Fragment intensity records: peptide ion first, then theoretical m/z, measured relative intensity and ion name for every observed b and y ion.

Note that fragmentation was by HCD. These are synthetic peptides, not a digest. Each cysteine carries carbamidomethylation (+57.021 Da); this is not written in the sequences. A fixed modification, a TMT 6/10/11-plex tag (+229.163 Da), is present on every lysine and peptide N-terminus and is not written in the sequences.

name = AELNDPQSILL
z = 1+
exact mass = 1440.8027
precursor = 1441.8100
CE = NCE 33
mz | I(rel) | Annotation
772.40 | 999 | b5
430.25 | 150 | b2
657.38 | 120 | b4
1084.55 | 110 | b8
997.52 | 90 | b7
1197.63 | 90 | b9
543.33 | 80 | b3
1310.72 | 70 | b10
301.21 | 50 | b1
670.41 | 30 | y6
869.46 | 20 | b6

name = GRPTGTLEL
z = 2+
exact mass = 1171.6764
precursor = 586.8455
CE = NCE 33
mz | I(rel) | Annotation
521.30 | 999 | b8²⁺
456.78 | 170 | b7²⁺
400.23 | 80 | b6²⁺
443.29 | 80 | b2
132.10 | 50 | y1
261.14 | 40 | y2
912.55 | 40 | b7
321.20 | 30 | b4²⁺
730.40 | 30 | y7
1041.59 | 30 | b8
349.71 | 20 | b5²⁺
799.46 | 20 | b6
374.23 | 10 | y3

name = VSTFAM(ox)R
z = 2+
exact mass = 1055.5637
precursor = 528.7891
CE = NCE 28
mz | I(rel) | Annotation
175.12 | 999 | y1
329.24 | 669 | b1
735.42 | 589 | b5
664.39 | 410 | b4
517.32 | 250 | b3
728.34 | 230 | y6
882.46 | 160 | b6
416.27 | 130 | b2
540.26 | 50 | y4
322.15 | 40 | y2
393.19 | 30 | y3

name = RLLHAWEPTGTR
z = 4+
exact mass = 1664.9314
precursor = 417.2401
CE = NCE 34
mz | I(rel) | Annotation
410.77 | 999 | b5²⁺
375.25 | 809 | b4²⁺
531.29 | 619 | y5
503.81 | 519 | b6²⁺
434.24 | 460 | y4
568.33 | 400 | b7²⁺
333.19 | 360 | y3
266.15 | 220 | y5²⁺
336.21 | 220 | b6³⁺
175.12 | 130 | y1
379.22 | 120 | b7³⁺
820.54 | 70 | b5
612.44 | 40 | b3
250.50 | 30 | b4³⁺
276.17 | 30 | y2
306.72 | 30 | b3²⁺
386.27 | 30 | b1
660.33 | 30 | y6
749.50 | 30 | b4
411.57 | 20 | b8³⁺
193.64 | 10 | b1²⁺

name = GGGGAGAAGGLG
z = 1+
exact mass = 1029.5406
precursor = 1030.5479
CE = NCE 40
mz | I(rel) | Annotation
529.29 | 999 | b5
586.31 | 629 | b6
401.23 | 440 | b3
657.35 | 370 | b7
458.26 | 340 | b4
287.19 | 310 | b1
728.39 | 280 | b8
344.21 | 230 | b2
785.41 | 220 | b9
842.43 | 80 | b10
189.12 | 20 | y2

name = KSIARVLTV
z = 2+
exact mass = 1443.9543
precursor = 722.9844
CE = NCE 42
mz | I(rel) | Annotation
507.84 | 999 | b5²⁺
858.54 | 325 | y8
219.13 | 300 | y2
429.79 | 300 | b4²⁺
587.43 | 250 | b1
613.92 | 250 | b7²⁺
664.44 | 250 | b8²⁺
557.38 | 225 | b6²⁺
674.46 | 175 | b2
658.42 | 150 | y6
787.54 | 125 | b3
771.51 | 100 | y7
118.09 | 50 | y1

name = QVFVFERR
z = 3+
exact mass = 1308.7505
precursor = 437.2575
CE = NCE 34
mz | I(rel) | Annotation
457.30 | 999 | b2
120.08 | 969 | F immonium
166.11 | 809 | y2²⁺
175.12 | 579 | y1
358.23 | 539 | b1
604.37 | 480 | b3
304.17 | 150 | y4²⁺
607.33 | 150 | y4
703.43 | 130 | b4
476.77 | 120 | y7²⁺
568.33 | 120 | b7²⁺
331.22 | 110 | y2
427.24 | 80 | y6²⁺
353.70 | 70 | y5²⁺
460.26 | 70 | y3
979.55 | 60 | b6
230.63 | 40 | y3²⁺
706.40 | 40 | y5
850.50 | 30 | b5
853.47 | 20 | y6
952.54 | 20 | y7

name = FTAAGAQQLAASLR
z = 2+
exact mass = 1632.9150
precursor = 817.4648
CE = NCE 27
mz | I(rel) | Annotation
377.24 | 999 | b1
620.36 | 629 | b4
549.32 | 589 | b3
478.29 | 549 | b2
1257.69 | 539 | y13
1014.57 | 509 | y10
175.12 | 500 | y1
1085.61 | 420 | y11
1156.64 | 320 | y12
748.42 | 310 | b6
876.48 | 240 | b7
677.38 | 200 | b5
886.51 | 190 | y8
446.27 | 170 | y4
1117.62 | 170 | b9
1188.66 | 160 | b10
517.31 | 150 | y5
1259.69 | 150 | b11
758.45 | 140 | y7
1004.54 | 120 | b8
375.24 | 100 | y3
957.55 | 100 | y9
630.39 | 80 | y6
1346.73 | 80 | b12

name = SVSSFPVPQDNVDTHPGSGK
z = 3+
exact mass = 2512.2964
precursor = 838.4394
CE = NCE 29
mz | I(rel) | Annotation
674.40 | 999 | y5
933.52 | 569 | b7
737.40 | 338 | b5
790.90 | 215 | y13²⁺
577.35 | 108 | y4
376.28 | 92 | y1
590.33 | 92 | b4
811.46 | 77 | y6
834.46 | 77 | b6
1027.54 | 77 | y8
456.76 | 61 | y7²⁺
317.20 | 46 | b1
337.71 | 46 | y5²⁺
406.23 | 46 | y6²⁺
416.27 | 46 | b2
433.30 | 46 | y2
503.30 | 46 | b3
520.33 | 46 | y3
620.83 | 46 | y10²⁺
888.96 | 46 | y15²⁺
912.51 | 46 | y7
920.46 | 46 | b15²⁺
1580.79 | 46 | y13
1601.80 | 46 | b13
514.27 | 31 | y8²⁺
962.49 | 31 | y16²⁺
1126.61 | 31 | y9
1158.64 | 31 | b9
1240.65 | 31 | y10
1273.66 | 31 | b10
1387.71 | 31 | b11
1702.85 | 31 | b14
840.43 | 15 | y14²⁺